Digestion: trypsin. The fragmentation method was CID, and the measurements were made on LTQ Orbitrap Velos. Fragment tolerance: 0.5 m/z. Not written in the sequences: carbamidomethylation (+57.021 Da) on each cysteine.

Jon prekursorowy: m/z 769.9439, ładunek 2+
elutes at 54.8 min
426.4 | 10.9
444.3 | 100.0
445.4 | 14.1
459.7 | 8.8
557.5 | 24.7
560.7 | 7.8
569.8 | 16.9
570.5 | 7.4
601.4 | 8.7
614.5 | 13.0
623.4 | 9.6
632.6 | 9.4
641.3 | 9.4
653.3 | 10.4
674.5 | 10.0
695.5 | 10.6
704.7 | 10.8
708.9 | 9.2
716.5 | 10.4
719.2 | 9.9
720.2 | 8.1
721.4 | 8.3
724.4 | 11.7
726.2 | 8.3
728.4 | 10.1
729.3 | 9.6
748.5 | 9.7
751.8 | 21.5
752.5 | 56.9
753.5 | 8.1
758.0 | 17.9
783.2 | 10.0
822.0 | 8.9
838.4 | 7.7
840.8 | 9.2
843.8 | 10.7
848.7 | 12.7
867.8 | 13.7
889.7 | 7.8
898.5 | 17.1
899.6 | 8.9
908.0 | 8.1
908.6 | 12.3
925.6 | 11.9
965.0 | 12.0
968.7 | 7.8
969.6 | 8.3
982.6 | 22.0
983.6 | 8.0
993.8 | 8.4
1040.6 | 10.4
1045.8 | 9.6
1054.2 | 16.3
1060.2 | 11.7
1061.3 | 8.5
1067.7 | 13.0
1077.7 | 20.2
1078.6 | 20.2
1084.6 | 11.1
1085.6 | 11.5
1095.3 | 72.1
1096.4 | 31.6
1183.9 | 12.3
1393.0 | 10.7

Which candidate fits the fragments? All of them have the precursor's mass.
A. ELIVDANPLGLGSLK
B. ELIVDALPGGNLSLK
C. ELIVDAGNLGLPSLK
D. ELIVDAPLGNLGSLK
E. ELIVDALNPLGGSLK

Choice C, ELIVDAGNLGLPSLK. The counts of b and y ions that match are 7 for A, 8 for B, 13 for C, 8 for D and 8 for E.

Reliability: very strong
Peak annotations: 444.3 -> y4, 1095.3 -> b11, 1096.4 -> b11 iso1, 557.5 -> y5, 982.6 -> b10, 1078.6 -> b11-NH3, 1077.7 -> b11-H2O, 898.5 -> y9, 445.4 -> y4 iso1, 1067.7 -> y11-NH3 or a11, 614.5 -> y6, 908.6 -> b9-NH3, 1183.9 -> y12, 925.6 -> b9, 1084.6 -> y11, 426.4 -> y4-H2O, 1393.0 -> b14, 623.4 -> b6-H2O, 641.3 -> b6, 899.6 -> y9 iso1, 969.6 -> y10, 983.6 -> b10 iso1, 570.5 -> b5